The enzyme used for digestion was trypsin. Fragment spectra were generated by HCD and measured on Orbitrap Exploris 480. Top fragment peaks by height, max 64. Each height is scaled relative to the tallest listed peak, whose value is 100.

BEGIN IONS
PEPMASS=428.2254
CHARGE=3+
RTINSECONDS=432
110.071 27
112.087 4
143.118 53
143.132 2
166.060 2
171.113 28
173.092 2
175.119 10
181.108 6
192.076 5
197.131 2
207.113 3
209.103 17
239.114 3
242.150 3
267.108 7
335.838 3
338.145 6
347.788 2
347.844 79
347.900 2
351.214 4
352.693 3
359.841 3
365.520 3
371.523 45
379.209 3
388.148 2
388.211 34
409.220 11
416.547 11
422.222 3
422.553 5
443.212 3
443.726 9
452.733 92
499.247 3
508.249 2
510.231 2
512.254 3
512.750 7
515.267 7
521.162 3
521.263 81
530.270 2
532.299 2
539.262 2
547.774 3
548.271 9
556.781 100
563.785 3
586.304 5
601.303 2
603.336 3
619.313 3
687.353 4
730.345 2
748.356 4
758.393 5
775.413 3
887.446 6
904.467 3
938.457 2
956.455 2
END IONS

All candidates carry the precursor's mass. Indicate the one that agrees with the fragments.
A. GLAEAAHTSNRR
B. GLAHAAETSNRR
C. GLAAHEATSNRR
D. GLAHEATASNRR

Candidate D, GLAHEATASNRR. Matched b and y fragment ions: 6 for A, 9 for B, 7 for C and 14 for D.

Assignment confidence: 0.99
Fragment annotation: 556.781 y10++, 452.733 y8++, 521.263 y9++, 347.844 y9+++, 143.118 a2, 371.523 y10+++, 388.211 y7++, 171.113 b2, 110.071 imm H, 209.103 int(AH), 409.220 y11+++, 175.119 y1, 548.271 y10-NH3++, 443.726 y8-H2O++, 512.750 y9-NH3++, 267.108 int(HE), 515.267 y4-NH3, 181.108 int(AH-CO), 338.145 int(AHE), 758.393 y7-NH3, 422.553 prec-NH3+++, 586.304 y5-NH3, 112.087 imm R-NH3, 351.214 a4, 687.353 y6-NH3, 775.413 y7, 242.150 b3, 422.222 prec-H2O+++, 512.254 y9-H2O++, 352.693 y6++, 379.209 b4, 603.336 y5, 547.774 y10-H2O++, 904.467 y8, 239.114 int(HE-CO), 508.249 b5, 173.092 int(AT), 532.299 y4